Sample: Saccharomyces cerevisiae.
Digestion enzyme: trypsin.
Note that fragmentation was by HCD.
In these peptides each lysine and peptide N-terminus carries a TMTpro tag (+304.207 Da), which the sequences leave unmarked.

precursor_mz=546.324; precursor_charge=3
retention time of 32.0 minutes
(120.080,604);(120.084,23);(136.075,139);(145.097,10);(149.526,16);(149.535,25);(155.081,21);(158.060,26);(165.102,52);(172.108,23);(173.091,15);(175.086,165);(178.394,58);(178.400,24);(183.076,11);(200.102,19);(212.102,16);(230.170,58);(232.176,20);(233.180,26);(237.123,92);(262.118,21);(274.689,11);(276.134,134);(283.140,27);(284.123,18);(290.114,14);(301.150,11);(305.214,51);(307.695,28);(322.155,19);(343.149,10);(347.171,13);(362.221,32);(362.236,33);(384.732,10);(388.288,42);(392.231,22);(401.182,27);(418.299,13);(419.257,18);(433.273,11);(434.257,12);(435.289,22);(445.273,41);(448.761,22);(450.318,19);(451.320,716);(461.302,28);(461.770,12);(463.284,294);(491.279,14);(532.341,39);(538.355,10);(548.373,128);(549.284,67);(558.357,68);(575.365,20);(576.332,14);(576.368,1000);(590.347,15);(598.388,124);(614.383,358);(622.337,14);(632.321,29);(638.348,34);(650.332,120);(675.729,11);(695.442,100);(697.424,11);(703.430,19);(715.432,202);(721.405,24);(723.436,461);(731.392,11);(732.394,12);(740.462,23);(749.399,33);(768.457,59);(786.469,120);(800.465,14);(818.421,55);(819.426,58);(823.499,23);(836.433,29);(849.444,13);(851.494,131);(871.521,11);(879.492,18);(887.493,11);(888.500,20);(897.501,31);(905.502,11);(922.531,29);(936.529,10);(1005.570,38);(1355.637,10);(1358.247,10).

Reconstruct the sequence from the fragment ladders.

The neutral mass calculated from the precursor m/z 546.324 and charge 3+ is 1635.950 Da.

Take water plus a proton (19.018) as the start and read the y series from the C-terminus:
y1 451.320: +432.302 = K(+304.21)
y2 614.383: +163.063 = Y
y3 715.432: +101.049 = T
y4 786.469: +71.037 = A
Beyond the last y ion, up to the whole peptide (MH+): 850.49 = an unassigned stretch

From the N-terminus, the b series, with one proton (1.007) as its origin:
b1 362.236: +361.229 = G with the terminal +304.21
b2 463.284: +101.048 = T
b3 576.368: +113.084 = L/I
b4 723.436: +147.068 = F
b5 851.494: +128.058 = Q
b6 922.531: +71.037 = A
Subtracting water and the last b ion from MH+: 696.42 = an unassigned stretch

Match = GTLFQATYK, mass (calc.) = 1635.948 Da. The ladders do not distinguish L from I.

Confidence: 0.99
Marked peaks: imm. F (120.080), imm. Y (136.075), AT-CO internal (145.097), AT-H2O internal (155.081), QA-CO internal (172.108), AT internal (173.091), QA internal (200.102), FQ internal (276.134), QAT-H2O internal (283.140), QAT internal (301.150), tag ion (305.214), y2(2+) (307.695), FQA internal (347.171), b1 (362.236), y4-H2O(2+) (384.732), y7(3+) (392.231), a2 (435.289), b2-H2O (445.273), y5-H2O(2+) (448.761), y1 (451.320), b2 (463.284), a3 (548.373), b3-H2O (558.357), b3 (576.368), y2 (614.383), a4 (695.442), y3-H2O (697.424), y3 (715.432), b4 (723.436), y4-H2O (768.457), y4 (786.469), a5 (823.499), b5 (851.494), y5-NH3 (897.501), b6-NH3 (905.502), b6 (922.531), b7-H2O (1005.570)